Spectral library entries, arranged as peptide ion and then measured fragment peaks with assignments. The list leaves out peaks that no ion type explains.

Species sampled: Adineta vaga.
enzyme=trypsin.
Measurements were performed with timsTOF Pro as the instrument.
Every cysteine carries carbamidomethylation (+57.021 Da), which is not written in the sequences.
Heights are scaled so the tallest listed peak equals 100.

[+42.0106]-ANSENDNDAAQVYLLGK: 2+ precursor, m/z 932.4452
317.218 [29] (y3)
430.302 [46] (y4)
444.175 [21] (b4)
593.366 [100] (y5)
656.223 [10] (b6-17)
673.240 [12] (b6)
692.434 [39] (y6)
820.493 [34] (y7)
885.295 [15] (b8-17)
891.534 [38] (y8)
902.319 [10] (b8)
956.318 [10] (b9-17)
962.571 [26] (y9)
973.348 [19] (b9)
1077.596 [23] (y10)
1271.519 [9] (b12)
1420.699 [17] (y13)
1750.836 [19] (y16)
Confidence: high

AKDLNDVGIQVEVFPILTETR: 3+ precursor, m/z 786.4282
506.260 [8] (y4)
527.779 [9] (b10^2)
577.320 [6] (b11^2)
619.338 [10] (y5)
657.320 [3] (b6)
682.357 [4] (b13-18^2)
732.426 [8] (y6)
756.384 [4] (b7)
813.412 [5] (b8)
829.479 [100] (y7)
926.495 [13] (b9)
976.545 [51] (y8)
1054.549 [9] (b10)
1075.611 [14] (y9)
1153.619 [12] (b11)
1204.661 [3] (y10)
1205.662 [5] (y10 M+1)
1282.666 [40] (b12)
1363.703 [7] (b13-18)
1381.729 [28] (b13)
1500.802 [3] (a14)
1528.796 [7] (b14)
Confidence: high

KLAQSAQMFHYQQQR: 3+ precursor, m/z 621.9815
559.293 [25] (y4)
582.333 [8] (b6-17)
668.813 [8] (y10^2)
722.356 [35] (y5)
859.421 [50] (y6)
1005.520 [10] (b9)
1006.482 [15] (y7)
1423.642 [54] (y11)
1534.688 [24] (y12-17)
1622.759 [100] (y13)
1718.810 [23] (y14-17)
1735.848 [54] (y14)
Confidence: high

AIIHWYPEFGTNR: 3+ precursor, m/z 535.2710
251.151 [7] (internal IH)
324.145 [6] (internal HW)
390.208 [11] (y3)
435.273 [10] (b4)
441.241 [9] (b7^2)
447.230 [34] (y4)
576.291 [9] (y5-18)
593.357 [26] (a5)
594.297 [100] (y5)
600.296 [7] (internal IHWY)
621.354 [29] (b5)
705.331 [32] (y6-18)
723.345 [42] (y6)
756.423 [27] (a6)
784.415 [85] (b6)
820.395 [43] (y7)
983.458 [10] (y8)
1010.510 [13] (b8)
Confidence: high